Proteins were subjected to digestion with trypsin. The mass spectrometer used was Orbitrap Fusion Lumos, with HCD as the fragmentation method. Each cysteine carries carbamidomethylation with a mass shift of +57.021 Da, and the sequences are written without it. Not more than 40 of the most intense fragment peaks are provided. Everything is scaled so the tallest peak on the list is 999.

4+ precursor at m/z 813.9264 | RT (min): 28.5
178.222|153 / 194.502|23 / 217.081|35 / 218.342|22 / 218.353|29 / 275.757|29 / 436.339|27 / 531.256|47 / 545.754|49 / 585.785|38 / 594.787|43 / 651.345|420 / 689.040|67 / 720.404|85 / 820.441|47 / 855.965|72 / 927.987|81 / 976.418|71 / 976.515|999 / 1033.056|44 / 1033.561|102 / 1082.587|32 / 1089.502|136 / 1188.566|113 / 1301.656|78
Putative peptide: SEEESKTAGGIVLPGSAAEKPNRGEVVAVGTGR, strong, 90%
Modified residues: none
Calculated mass: 3251.6746 Da
Mass error: +0.6 ppm
Cleavages seen: 9 of 32
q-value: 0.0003
Precursor neutral mass: 3251.676 Da
Order not fixed by the main ion series: S1-E2, E3-G10, G15-S16, A18-E19, K20-R33
Fragment ions: 720.40 (y14^2+), 820.44 (y16^2+), 855.97 (y17^2+), 927.99 (y19^2+), 976.52 (y20^2+), 651.35 (y20^3+), 1033.06 (y21^2+), 689.04 (y21^3+), 1082.59 (y22^2+), 217.08 (b2), 976.42 (b10), 1089.50 (b11), 1188.57 (b12), 594.79 (b12^2+), 1301.66 (b13), 585.79 (b12-18^2+), 1033.56 (y21^2+ 13C)